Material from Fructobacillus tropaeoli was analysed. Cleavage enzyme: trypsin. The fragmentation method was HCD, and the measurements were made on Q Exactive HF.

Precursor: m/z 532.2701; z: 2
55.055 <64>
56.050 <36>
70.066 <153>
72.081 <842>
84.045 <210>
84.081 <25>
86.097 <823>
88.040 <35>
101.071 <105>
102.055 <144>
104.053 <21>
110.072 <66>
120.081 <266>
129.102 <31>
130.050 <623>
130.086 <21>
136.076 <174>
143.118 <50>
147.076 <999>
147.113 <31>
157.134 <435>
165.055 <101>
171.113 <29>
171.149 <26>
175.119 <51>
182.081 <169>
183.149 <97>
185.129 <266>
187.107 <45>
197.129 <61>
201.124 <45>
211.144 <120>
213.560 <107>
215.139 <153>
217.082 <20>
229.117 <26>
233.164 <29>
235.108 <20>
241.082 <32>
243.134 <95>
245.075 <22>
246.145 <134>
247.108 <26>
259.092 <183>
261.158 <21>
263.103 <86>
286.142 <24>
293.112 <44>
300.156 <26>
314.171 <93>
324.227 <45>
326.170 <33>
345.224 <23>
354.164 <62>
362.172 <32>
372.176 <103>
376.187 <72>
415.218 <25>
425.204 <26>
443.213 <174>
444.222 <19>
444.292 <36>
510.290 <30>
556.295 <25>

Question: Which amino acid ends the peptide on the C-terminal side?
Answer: Q, that is, glutamine.

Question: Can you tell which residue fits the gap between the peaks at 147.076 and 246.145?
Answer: Spacing 99.069 -> valine (V), residue mass 99.068.

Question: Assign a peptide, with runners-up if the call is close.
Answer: AIEEIFDVQ
Probability: 99%

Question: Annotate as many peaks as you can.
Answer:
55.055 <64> unknown
56.050 <36> unknown
70.066 <153> unknown
72.081 <842> imm(V)
84.045 <210> imm(E-H2O)
84.081 <25> unknown
86.097 <823> imm(L/I)
88.040 <35> imm(D)
101.071 <105> imm(Q)
102.055 <144> imm(E)
104.053 <21> unknown
110.072 <66> unknown
120.081 <266> imm(F)
129.102 <31> unknown
130.050 <623> y1-NH3
130.086 <21> unknown
136.076 <174> unknown
143.118 <50> unknown
147.076 <999> y1
147.113 <31> unknown
157.134 <435> a2
165.055 <101> unknown
171.113 <29> unknown
171.149 <26> unknown
175.119 <51> unknown
182.081 <169> unknown
183.149 <97> unknown
185.129 <266> b2
187.107 <45> unknown
197.129 <61> unknown
201.124 <45> unknown
211.144 <120> unknown
213.560 <107> unknown
215.139 <153> IE-CO internal
217.082 <20> unknown
229.117 <26> y2-NH3
233.164 <29> IF-CO internal
235.108 <20> FD-CO internal
241.082 <32> EE-H2O internal
243.134 <95> IE internal
245.075 <22> unknown
246.145 <134> y2
247.108 <26> unknown
259.092 <183> EE internal
261.158 <21> IF internal
263.103 <86> FD internal
286.142 <24> unknown
293.112 <44> unknown
300.156 <26> unknown
314.171 <93> b3
324.227 <45> unknown
326.170 <33> unknown
345.224 <23> unknown
354.164 <62> IEE-H2O internal
362.172 <32> FDV internal
372.176 <103> IEE internal
376.187 <72> IFD internal
415.218 <25> a4
425.204 <26> b4-H2O
443.213 <174> b4
444.222 <19> unknown
444.292 <36> unknown
510.290 <30> unknown
556.295 <25> b5

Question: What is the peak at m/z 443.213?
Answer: The ion b4 gives the peak at m/z 443.213; it corresponds to the first 4 residues (AIEE), charge 1+.

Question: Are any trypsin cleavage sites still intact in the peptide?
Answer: Missed sites: 0.

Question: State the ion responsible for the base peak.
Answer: It is y1 at m/z 147.076: the last residue (Q), charge 1+.